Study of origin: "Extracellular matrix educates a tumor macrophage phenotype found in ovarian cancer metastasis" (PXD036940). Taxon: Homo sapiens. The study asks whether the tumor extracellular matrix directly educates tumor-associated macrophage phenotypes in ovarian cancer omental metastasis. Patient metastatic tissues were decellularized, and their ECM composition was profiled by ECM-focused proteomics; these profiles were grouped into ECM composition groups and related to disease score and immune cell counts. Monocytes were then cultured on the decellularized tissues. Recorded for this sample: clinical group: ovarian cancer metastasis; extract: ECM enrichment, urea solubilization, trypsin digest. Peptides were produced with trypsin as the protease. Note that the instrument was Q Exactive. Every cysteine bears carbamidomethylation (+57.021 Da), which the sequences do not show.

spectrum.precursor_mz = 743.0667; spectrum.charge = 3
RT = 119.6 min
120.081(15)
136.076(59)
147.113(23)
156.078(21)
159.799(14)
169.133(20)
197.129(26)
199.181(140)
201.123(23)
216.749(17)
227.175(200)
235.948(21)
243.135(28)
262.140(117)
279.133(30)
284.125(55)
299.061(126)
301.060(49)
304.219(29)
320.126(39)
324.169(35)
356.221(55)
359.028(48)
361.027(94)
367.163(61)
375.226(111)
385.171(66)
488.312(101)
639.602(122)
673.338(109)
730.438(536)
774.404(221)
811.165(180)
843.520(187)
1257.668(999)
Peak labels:
147.113  y1
262.140  y2
375.226  y3
488.312  y4
730.438  y6
843.520  y7
1257.668  y11
227.175  b2
774.404  b7
199.181  a2
169.133  int(PV-CO)
197.129  int(PV)
243.135  int(LE)
284.125  int(PAD)
356.221  int(LLE)
385.171  int(PADT)
136.076  imm Y
Best hit: LLYPADTPVGNDQLLEILN[+0.9840]K
How sure: 90%
Modifications: deamidation on N19
Elemental formula: C101H163N23O33
Theoretical neutral mass: 2226.1784 Da
Explained intensity: 74%
Bonds covered: 9 of 19
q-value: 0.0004
Protein: Periostin (POSTN, Q15063)
Protein positions: 627-646
Protein's organism: Homo sapiens
Stretches of unproven order: Y3-T7, P8-V9, G10-Q13, L15-E16